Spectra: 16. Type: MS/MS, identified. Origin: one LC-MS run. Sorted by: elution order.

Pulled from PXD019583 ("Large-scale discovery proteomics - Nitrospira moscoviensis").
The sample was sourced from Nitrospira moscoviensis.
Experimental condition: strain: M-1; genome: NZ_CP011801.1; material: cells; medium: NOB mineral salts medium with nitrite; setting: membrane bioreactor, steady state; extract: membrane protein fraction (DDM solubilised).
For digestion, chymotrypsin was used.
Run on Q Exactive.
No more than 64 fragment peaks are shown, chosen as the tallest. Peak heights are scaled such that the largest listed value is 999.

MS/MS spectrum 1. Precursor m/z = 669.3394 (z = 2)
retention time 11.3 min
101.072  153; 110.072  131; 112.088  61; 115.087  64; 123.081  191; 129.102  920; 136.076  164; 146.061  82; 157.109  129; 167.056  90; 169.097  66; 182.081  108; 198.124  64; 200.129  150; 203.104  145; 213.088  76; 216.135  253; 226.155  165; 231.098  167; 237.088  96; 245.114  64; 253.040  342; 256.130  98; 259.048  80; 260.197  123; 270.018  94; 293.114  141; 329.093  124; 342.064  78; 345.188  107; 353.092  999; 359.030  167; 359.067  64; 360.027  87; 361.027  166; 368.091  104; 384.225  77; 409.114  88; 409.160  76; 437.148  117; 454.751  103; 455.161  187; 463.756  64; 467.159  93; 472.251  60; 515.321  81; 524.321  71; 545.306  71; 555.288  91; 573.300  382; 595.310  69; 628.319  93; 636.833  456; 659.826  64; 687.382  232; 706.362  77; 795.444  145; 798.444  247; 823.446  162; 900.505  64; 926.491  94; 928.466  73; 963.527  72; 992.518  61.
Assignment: RDLSTPKQTEY (0.99)
Modifications: none
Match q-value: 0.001
Fragment assignments: 182.081 = y_1, 472.251 = b_4, 573.300 = b_5, 798.444 = b_7, 926.491 = b_8, 463.756 = b_8^2, 293.114 = y_2-18, 555.288 = b_5-18, 454.751 = b_8-18^2, 545.306 = a_5, 101.072 = Imm-Q, 112.088 = Imm-R-17, 136.076 = Imm-Y

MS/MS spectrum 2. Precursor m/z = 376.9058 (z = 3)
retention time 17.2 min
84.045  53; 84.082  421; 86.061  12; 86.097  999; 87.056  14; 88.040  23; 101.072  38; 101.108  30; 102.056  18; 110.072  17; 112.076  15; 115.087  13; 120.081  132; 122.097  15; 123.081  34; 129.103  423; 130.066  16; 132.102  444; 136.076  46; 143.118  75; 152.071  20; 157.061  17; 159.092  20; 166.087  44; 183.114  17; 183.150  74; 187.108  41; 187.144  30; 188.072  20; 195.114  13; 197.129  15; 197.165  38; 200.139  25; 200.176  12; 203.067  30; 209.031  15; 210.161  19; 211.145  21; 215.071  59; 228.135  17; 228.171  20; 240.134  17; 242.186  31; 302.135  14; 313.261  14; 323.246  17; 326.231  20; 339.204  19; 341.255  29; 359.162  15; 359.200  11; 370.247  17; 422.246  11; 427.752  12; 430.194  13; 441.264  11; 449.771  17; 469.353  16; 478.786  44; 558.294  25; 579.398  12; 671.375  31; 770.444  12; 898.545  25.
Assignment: KVLKQVSDVL (0.99)
Modifications: none
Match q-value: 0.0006
Fragment assignments: 132.102 = y_1, 228.171 = b_2, 341.255 = b_3, 469.353 = b_4, 898.545 = b_8, 449.771 = b_8^2, 770.444 = y_7-18, 210.161 = b_2-18, 211.145 = b_2-17, 323.246 = b_3-18, 579.398 = b_5-18, 441.264 = b_8-17^2, 101.108 = a_1, 200.176 = a_2, 313.261 = a_3, 187.108 = int(VS), 200.139 = int(QV-28), 203.067 = int(SD), 228.135 = int(QV), 242.186 = int(LK), 302.135 = int(VSD), 370.247 = int(LKQ), 430.194 = int(QVSD), 84.045 = Imm-Q-17, 84.082 = Imm-K-17, 86.097 = Imm-L/I, 88.040 = Imm-D, 101.072 = Imm-Q

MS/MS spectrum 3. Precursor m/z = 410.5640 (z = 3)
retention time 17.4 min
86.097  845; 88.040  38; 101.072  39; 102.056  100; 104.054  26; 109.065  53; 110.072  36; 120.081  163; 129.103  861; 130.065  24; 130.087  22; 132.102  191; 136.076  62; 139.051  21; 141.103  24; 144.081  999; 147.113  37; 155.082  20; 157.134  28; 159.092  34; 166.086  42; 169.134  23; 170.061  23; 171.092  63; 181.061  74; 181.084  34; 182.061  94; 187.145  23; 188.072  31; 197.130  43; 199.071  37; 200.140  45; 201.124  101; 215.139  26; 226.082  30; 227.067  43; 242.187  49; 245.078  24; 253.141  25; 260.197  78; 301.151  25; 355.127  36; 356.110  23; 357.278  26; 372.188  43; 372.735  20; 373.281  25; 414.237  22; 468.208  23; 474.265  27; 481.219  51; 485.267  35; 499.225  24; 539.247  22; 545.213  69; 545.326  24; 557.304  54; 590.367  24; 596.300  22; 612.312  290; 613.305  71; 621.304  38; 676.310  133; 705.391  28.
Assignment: QDEIAKGDIKL (0.99)
Modifications: none
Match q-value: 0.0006
Fragment assignments: 132.102 = y_1, 260.197 = y_2, 373.281 = y_3, 187.145 = y_3^2, 545.326 = y_5, 372.735 = y_7^2, 242.187 = y_2-18, 226.082 = b_2-18, 227.067 = b_2-17, 355.127 = b_3-18, 356.110 = b_3-17, 468.208 = b_4-18, 539.247 = b_5-18, 101.072 = a_1, 301.151 = int(KGD), 372.188 = int(AKGD), 414.237 = int(KGDI), 86.097 = Imm-L/I, 88.040 = Imm-D, 102.056 = Imm-E

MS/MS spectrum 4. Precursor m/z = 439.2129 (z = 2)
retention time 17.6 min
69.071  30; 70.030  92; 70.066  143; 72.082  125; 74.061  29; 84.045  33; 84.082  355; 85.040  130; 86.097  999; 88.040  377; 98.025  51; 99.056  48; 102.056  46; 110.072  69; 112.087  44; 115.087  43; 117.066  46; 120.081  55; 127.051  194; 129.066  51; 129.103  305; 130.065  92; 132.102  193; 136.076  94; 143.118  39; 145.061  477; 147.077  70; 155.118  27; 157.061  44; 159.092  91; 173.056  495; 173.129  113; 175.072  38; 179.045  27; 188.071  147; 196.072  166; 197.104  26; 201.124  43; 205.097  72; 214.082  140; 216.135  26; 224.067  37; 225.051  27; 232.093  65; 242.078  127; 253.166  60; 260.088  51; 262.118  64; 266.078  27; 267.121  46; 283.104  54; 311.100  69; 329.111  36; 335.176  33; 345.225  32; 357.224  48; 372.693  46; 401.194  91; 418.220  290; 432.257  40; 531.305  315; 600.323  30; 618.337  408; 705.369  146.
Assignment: DGSSIRGW (0.99)
Modifications: none
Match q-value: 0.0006
Fragment assignments: 205.097 = y_1, 262.118 = y_2, 418.220 = y_3, 531.305 = y_4, 618.337 = y_5, 705.369 = y_6, 173.056 = b_2, 260.088 = b_3, 401.194 = y_3-17, 600.323 = y_5-18, 372.693 = y_7-18^2, 242.078 = b_3-18, 329.111 = b_4-18, 88.040 = a_1, 145.061 = a_2, 232.093 = a_3, 147.077 = int(SS-28), 157.061 = int(SS-18), 173.129 = int(SI-28), 175.072 = int(SS), 201.124 = int(SI), 357.224 = int(SIR), 86.097 = Imm-L/I, 112.087 = Imm-R-17, 159.092 = Imm-W

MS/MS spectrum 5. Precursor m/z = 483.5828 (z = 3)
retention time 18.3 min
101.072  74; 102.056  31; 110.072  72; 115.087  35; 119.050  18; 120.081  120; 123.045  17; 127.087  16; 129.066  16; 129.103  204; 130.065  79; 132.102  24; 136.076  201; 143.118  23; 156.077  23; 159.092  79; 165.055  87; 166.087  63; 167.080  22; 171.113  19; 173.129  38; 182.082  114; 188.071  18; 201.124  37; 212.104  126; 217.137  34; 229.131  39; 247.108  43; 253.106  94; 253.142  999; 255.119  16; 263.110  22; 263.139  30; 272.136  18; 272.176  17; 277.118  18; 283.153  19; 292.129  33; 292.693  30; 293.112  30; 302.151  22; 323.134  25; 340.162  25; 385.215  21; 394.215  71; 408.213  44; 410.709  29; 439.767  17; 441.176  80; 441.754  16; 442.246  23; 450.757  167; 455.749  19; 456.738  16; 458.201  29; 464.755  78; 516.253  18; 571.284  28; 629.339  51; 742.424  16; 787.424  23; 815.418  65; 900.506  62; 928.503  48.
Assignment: SRKAGEWIPNQY (0.90)
Modifications: none
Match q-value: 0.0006
Fragment assignments: 182.082 = y_1, 629.339 = b_6, 815.418 = b_7, 408.213 = b_7^2, 928.503 = b_8, 464.755 = b_8^2, 292.129 = y_2-18, 293.112 = y_2-17, 455.749 = b_8-18^2, 787.424 = a_7, 900.506 = a_8, 101.072 = Imm-Q, 102.056 = Imm-E, 136.076 = Imm-Y, 159.092 = Imm-W

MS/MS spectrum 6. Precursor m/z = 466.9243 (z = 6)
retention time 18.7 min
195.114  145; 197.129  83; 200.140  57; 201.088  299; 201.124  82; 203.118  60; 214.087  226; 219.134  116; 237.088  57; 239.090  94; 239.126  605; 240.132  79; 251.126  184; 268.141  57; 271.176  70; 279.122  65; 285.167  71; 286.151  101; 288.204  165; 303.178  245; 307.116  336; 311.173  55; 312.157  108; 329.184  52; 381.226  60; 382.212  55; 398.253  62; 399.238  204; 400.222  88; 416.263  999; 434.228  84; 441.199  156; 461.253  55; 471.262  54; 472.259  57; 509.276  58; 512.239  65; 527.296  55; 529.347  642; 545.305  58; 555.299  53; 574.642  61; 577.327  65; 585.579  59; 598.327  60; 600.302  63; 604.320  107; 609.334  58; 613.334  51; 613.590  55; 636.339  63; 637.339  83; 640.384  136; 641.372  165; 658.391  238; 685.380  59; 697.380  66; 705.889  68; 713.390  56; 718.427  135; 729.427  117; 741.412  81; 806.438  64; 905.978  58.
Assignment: KAEEAEKARLEQERAAKEAEIQRL (0.90)
Modifications: none
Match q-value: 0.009
Fragment assignments: 288.204 = y_2, 416.263 = y_3, 529.347 = y_4, 658.391 = y_5, 729.427 = y_6, 200.140 = b_2, 329.184 = b_3, 905.978 = b_16^2, 604.320 = b_16^3, 271.176 = y_2-17, 398.253 = y_3-18, 399.238 = y_3-17, 640.384 = y_5-18, 311.173 = b_3-18, 312.157 = b_3-17, 441.199 = b_4-17, 512.239 = b_5-17, 555.299 = b_10-17^2, 201.088 = int(AE), 268.141 = int(ER-18), 285.167 = int(QR), 286.151 = int(ER), 400.222 = int(AEKA), 527.296 = int(RLEQ)

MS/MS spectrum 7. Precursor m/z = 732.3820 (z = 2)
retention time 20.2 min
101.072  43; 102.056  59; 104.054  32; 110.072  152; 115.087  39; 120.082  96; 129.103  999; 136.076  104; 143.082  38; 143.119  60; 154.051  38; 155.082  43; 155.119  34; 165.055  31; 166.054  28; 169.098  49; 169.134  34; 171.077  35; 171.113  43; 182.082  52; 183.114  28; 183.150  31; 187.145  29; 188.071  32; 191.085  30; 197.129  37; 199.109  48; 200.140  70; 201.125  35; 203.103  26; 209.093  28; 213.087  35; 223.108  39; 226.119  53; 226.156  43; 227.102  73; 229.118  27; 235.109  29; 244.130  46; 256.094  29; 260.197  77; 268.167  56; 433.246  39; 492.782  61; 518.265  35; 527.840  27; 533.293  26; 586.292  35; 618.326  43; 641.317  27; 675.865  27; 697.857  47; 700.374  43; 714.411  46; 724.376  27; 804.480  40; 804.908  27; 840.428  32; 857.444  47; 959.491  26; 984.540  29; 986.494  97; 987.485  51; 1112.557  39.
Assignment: SGLRGDLSAEM(ox)AKL (0.90)
Modifications: oxidation on M11
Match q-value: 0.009
Fragment assignments: 260.197 = y_2, 586.292 = b_6, 857.444 = b_9, 986.494 = b_10, 840.428 = b_9-17, 102.056 = Imm-E, 104.054 = Imm-M

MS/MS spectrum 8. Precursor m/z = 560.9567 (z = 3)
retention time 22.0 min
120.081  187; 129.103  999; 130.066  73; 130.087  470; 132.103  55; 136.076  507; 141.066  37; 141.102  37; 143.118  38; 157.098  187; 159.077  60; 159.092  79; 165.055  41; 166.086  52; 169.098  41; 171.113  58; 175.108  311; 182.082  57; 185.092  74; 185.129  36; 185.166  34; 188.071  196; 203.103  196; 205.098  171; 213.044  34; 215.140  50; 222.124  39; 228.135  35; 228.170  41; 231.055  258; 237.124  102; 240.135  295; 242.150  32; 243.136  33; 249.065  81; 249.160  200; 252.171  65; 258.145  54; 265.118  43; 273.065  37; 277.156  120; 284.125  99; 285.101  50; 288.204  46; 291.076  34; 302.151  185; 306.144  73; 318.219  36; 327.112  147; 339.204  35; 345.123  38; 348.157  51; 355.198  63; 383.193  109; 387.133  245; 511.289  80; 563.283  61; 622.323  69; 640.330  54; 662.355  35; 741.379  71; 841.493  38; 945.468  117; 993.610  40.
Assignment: TTYLEKPADVKETW (0.90)
Modifications: none
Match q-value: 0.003
Fragment assignments: 205.098 = y_1, 306.144 = y_2, 563.283 = y_4, 662.355 = y_5, 945.468 = y_8, 203.103 = b_2, 185.092 = b_2-18, 348.157 = b_3-18, 175.108 = a_2, 284.125 = int(PAD), 355.198 = int(EKP), 383.193 = int(PADV), 511.289 = int(PADVK), 640.330 = int(PADVKE), 136.076 = Imm-Y, 159.092 = Imm-W

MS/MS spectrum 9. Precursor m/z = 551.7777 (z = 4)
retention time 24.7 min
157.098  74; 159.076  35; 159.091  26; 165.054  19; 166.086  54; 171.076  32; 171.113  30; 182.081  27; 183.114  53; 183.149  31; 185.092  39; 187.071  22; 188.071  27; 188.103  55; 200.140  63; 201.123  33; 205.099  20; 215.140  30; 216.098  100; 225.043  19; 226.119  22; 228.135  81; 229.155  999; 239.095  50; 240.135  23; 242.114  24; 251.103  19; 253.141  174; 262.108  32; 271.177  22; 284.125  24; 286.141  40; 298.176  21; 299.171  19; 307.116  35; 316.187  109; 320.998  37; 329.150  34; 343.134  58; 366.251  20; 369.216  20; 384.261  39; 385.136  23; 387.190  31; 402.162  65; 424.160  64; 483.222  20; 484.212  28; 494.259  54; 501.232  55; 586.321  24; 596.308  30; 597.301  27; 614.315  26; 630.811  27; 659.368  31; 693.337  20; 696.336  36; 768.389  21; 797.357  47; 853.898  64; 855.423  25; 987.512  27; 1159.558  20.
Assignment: AGVAAKLSDMTGDKRMKDYF (0.99)
Modifications: none
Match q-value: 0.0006
Fragment assignments: 166.086 = y_1, 329.150 = y_2, 987.512 = y_7, 494.259 = y_7^2, 1159.558 = y_9, 387.190 = y_9^3, 630.811 = y_10^2, 797.357 = y_13^2, 853.898 = y_14^2, 228.135 = b_3, 299.171 = b_4, 200.140 = a_3, 271.177 = a_4

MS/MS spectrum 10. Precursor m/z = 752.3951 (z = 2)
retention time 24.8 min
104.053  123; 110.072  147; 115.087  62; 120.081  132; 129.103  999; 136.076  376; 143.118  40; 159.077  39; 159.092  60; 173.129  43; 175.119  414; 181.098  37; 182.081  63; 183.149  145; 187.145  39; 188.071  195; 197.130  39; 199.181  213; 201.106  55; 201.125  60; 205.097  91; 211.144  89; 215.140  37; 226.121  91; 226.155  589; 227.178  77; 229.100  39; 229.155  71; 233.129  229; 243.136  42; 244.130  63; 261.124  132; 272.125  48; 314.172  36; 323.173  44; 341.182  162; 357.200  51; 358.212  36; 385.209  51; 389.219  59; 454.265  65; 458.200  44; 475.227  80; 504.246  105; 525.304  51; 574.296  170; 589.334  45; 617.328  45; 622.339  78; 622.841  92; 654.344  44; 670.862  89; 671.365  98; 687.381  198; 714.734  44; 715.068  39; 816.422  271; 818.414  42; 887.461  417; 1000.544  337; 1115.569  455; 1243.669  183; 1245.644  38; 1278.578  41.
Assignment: YPKDLAEIVNADR (0.99)
Modifications: none
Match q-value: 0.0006
Fragment assignments: 175.119 = y_1, 475.227 = y_4, 574.296 = y_5, 687.381 = y_6, 816.422 = y_7, 887.461 = y_8, 1000.544 = y_9, 1115.569 = y_10, 1243.669 = y_11, 622.339 = y_11^2, 670.862 = y_12^2, 261.124 = b_2, 389.219 = b_3, 504.246 = b_4, 617.328 = b_5, 458.200 = y_4-17, 233.129 = a_2, 589.334 = a_5, 215.140 = int(EI-28), 226.155 = int(PK), 243.136 = int(EI), 244.130 = int(KD), 314.172 = int(LAE), 341.182 = int(PKD), 454.265 = int(PKDL), 525.304 = int(PKDLA), 654.344 = int(PKDLAE), 136.076 = Imm-Y, 622.841 = y_11^2+i, 671.365 = y_12^2+i

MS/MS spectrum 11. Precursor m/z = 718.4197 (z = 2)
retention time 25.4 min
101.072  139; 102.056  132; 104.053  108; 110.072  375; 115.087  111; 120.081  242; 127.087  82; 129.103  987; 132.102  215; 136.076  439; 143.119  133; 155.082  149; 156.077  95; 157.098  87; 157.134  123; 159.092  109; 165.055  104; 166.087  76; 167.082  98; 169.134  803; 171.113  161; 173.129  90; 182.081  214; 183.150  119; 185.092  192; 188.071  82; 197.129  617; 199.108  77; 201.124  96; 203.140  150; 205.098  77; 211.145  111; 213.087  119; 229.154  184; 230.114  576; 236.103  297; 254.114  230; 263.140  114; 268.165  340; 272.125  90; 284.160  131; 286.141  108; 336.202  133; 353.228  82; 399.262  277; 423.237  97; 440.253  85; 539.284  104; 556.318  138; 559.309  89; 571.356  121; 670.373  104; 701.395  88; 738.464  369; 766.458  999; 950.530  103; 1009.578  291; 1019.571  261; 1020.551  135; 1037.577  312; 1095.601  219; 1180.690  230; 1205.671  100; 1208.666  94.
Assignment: ALGRSAPLPSSPVAL (0.90)
Modifications: none
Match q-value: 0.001
Fragment assignments: 132.102 = y_1, 203.140 = y_2, 399.262 = y_4, 670.373 = y_7, 556.318 = b_6, 766.458 = b_8, 950.530 = b_10, 1037.577 = b_11, 539.284 = b_6-17, 1019.571 = b_11-18, 1020.551 = b_11-17, 559.309 = b_12-17^2, 157.134 = a_2, 738.464 = a_8, 1009.578 = a_11, 254.114 = int(PSS-18), 268.165 = int(PVA), 272.125 = int(PSS), 284.160 = int(SPV)

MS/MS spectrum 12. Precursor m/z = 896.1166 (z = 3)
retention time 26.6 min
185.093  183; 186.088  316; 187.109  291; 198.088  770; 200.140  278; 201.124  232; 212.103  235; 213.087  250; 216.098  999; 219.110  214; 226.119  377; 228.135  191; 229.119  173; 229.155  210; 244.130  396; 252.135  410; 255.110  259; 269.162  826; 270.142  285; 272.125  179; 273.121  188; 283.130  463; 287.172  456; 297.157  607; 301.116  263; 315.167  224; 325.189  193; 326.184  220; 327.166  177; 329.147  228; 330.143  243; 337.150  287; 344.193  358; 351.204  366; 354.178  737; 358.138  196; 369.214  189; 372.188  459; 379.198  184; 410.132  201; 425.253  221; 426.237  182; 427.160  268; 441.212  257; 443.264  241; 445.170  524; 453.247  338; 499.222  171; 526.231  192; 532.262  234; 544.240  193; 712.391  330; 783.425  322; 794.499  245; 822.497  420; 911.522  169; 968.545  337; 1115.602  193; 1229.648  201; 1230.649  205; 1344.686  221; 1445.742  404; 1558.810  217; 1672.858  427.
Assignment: AGSVGVSGGQDVNLTDNFGKAKISTTY (0.99)
Modifications: none
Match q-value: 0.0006
Fragment assignments: 283.130 = y_2, 712.391 = y_6, 783.425 = y_7, 911.522 = y_8, 968.545 = y_9, 1115.602 = y_10, 1229.648 = y_11, 1344.686 = y_12, 1445.742 = y_13, 1558.810 = y_14, 1672.858 = y_15, 216.098 = b_3, 315.167 = b_4, 372.188 = b_5, 198.088 = b_3-18, 297.157 = b_4-18, 354.178 = b_5-18, 453.247 = b_6-18, 287.172 = a_4, 344.193 = a_5, 226.119 = int(GSV-18), 244.130 = int(GSV), 301.116 = int(GQD), 329.147 = int(DVN), 330.143 = int(SGGQ), 358.138 = int(GGQD), 1230.649 = y_11+i

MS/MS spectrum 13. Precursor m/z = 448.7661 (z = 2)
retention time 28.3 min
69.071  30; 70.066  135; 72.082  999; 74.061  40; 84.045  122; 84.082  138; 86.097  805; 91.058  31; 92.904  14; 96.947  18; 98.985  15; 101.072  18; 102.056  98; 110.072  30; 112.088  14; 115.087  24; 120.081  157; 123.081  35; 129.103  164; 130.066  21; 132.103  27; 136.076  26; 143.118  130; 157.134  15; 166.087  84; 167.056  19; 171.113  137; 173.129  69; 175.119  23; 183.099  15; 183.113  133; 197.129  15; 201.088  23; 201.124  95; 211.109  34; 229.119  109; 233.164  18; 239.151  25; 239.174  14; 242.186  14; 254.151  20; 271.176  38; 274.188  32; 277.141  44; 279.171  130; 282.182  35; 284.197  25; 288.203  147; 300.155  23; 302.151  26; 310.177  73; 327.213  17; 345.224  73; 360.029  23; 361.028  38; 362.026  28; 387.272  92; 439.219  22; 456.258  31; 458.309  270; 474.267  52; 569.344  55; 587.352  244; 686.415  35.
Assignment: (pyro)-QVVEAVRL (0.99)
Modifications: cyclisation to pyroglutamate on the N-terminus
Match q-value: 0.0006
Fragment assignments: 132.103 = y_1, 288.203 = y_2, 387.272 = y_3, 458.309 = y_4, 587.352 = y_5, 686.415 = y_6, 211.109 = b_2, 310.177 = b_3, 439.219 = b_4, 271.176 = y_2-17, 569.344 = y_5-18, 84.045 = a_1, 183.113 = a_2, 282.182 = a_3, 143.118 = int(AV-28), 171.113 = int(AV), 201.088 = int(EA), 201.124 = int(VE-28), 229.119 = int(VE), 300.155 = int(VEA), 327.213 = int(AVR), 456.258 = int(EAVR), 72.082 = Imm-V, 86.097 = Imm-L/I, 101.072 = Imm-Q, 102.056 = Imm-E, 112.088 = Imm-R-17

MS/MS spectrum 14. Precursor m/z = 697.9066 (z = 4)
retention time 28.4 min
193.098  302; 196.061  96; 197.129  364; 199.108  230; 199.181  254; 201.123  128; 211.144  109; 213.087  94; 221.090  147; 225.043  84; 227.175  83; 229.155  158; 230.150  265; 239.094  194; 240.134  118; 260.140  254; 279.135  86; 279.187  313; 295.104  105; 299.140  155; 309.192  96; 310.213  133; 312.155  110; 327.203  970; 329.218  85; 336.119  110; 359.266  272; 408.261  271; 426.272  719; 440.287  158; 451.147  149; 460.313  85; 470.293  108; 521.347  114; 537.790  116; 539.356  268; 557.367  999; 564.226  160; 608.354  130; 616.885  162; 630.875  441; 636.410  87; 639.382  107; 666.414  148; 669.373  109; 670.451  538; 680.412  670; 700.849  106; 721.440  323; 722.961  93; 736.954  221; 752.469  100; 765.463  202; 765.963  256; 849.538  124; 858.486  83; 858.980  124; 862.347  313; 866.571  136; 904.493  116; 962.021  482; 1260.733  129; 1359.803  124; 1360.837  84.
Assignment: AGLKTHLKGPTGVVIGYDDPVLPTKVL (0.99)
Modifications: none
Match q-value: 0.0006
Fragment assignments: 359.266 = y_3, 460.313 = y_4, 557.367 = y_5, 279.187 = y_5^2, 670.451 = y_6, 866.571 = y_8, 608.354 = b_6, 721.440 = b_7, 849.538 = b_8, 1260.733 = b_13, 630.875 = b_13^2, 1359.803 = b_14, 680.412 = b_14^2, 736.954 = b_15^2, 765.463 = b_16^2, 962.021 = b_19^2, 539.356 = y_5-18, 197.129 = int(PV), 199.108 = int(PT), 211.144 = int(LP), 213.087 = int(DP), 230.150 = int(KT), 309.192 = int(PTK-18), 310.213 = int(PVL), 312.155 = int(DPV), 327.203 = int(PTK), 329.218 = int(TKV), 336.119 = int(GYD), 426.272 = int(PTKV), 440.287 = int(LPTK), 451.147 = int(GYDD), 636.410 = int(PVLPTK), 765.963 = b_16^2+i

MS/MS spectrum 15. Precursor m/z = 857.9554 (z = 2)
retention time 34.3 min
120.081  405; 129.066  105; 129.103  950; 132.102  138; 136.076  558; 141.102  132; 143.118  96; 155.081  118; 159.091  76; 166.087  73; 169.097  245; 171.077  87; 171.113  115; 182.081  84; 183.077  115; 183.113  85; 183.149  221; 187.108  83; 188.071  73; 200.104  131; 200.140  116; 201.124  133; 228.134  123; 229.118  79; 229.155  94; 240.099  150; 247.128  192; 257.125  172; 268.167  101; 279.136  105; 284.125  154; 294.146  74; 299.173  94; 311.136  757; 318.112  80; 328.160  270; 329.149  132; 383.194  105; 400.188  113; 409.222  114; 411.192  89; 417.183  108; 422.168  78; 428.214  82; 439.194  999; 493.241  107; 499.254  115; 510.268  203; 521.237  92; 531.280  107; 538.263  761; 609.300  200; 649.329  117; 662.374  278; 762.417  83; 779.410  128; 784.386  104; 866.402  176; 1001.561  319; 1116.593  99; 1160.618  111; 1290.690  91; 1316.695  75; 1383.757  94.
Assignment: QAQQVAQEAVKSTVDL (0.90)
Modifications: none
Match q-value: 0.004
Fragment assignments: 132.102 = y_1, 247.128 = y_2, 662.374 = y_6, 1160.618 = y_11, 200.104 = b_2, 328.160 = b_3, 229.118 = y_2-18, 183.077 = b_2-17, 311.136 = b_3-17, 439.194 = b_4-17, 538.263 = b_5-17, 609.300 = b_6-17, 866.402 = b_8-17, 299.173 = int(QVA), 428.214 = int(VAQE)

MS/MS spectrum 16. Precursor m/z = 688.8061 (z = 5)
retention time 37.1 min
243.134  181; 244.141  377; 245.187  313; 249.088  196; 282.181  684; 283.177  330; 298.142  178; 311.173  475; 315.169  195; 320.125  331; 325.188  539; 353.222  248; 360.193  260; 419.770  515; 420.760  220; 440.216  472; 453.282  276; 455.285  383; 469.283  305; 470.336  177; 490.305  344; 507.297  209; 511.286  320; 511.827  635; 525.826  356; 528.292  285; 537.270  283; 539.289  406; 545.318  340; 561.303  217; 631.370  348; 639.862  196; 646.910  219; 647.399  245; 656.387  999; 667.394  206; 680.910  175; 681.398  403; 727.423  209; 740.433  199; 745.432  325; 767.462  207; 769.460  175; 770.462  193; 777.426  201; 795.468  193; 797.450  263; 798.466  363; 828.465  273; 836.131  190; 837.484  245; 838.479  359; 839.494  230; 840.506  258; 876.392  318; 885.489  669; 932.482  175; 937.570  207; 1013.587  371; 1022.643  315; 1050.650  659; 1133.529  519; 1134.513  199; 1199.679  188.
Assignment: SRIGNKPIAIPGGVEVKVAGPTVSVKGPLGKLDW (0.90)
Modifications: none
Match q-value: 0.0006
Fragment assignments: 320.125 = y_2, 561.303 = y_4, 828.465 = y_7, 885.489 = y_8, 1013.587 = y_9, 507.297 = y_9^2, 1199.679 = y_11, 797.450 = y_24^3, 244.141 = b_2, 528.292 = b_5, 656.387 = b_6, 937.570 = b_9, 469.283 = b_9^2, 1050.650 = b_10, 525.826 = b_10^2, 631.370 = b_13^2, 680.910 = b_14^2, 745.432 = b_15^2, 282.181 = int(PIA), 283.177 = int(KGP), 311.173 = int(PGGV), 325.188 = int(IPGG), 440.216 = int(PGGVE), 453.282 = int(NKPI)